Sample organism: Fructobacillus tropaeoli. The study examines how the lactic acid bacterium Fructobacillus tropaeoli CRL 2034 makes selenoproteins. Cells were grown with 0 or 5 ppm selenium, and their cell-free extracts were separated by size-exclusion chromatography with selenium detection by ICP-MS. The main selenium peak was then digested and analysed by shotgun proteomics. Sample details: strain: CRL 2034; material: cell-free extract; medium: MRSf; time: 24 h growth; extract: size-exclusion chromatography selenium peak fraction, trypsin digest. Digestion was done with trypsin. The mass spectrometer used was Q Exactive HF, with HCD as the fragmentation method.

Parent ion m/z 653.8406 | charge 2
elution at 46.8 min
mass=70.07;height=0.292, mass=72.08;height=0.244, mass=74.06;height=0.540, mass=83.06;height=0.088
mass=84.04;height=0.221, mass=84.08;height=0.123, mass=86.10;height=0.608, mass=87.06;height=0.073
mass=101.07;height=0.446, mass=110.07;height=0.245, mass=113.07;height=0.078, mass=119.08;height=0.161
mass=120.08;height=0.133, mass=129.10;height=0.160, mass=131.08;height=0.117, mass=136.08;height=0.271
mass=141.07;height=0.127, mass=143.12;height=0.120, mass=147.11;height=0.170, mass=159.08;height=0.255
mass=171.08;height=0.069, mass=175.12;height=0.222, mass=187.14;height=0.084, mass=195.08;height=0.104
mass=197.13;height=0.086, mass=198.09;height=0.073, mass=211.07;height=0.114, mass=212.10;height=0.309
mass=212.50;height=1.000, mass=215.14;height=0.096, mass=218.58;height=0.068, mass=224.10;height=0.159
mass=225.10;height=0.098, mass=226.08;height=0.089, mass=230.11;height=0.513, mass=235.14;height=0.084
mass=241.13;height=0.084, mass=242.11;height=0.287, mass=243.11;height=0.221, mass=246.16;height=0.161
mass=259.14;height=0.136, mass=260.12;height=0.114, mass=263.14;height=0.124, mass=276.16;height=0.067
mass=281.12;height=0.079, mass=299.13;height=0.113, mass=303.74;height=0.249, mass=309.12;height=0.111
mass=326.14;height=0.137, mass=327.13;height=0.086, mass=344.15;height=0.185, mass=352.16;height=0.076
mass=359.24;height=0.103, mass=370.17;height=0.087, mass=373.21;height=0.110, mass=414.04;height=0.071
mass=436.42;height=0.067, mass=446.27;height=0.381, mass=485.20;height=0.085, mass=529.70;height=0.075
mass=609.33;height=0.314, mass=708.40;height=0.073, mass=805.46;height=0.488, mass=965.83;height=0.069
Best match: ASTQNPVYSLAR
Chance of being right: 99%
Elemental formula: C56H91N17O19
Monoisotopic mass: 1305.6677 Da
Matched intensity: 49%
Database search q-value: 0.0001
Matched peaks:
175.12 → y1+
246.16 → y2+
359.24 → y3+
446.27 → y4+
609.33 → y5+
708.40 → y6+
805.46 → y7+
159.08 → b2+
260.12 → b3+
141.07 → b2-H2O+
242.11 → b3-H2O+
370.17 → b4-H2O+
485.20 → b5-NH3+
131.08 → a2+
326.14 → int TQN-H2O
344.15 → int TQN
70.07 → immonium P
72.08 → immonium V
74.06 → immonium T
84.04 → immonium Q-NH3
86.10 → immonium L/I
87.06 → immonium N
101.07 → immonium Q
136.08 → immonium Y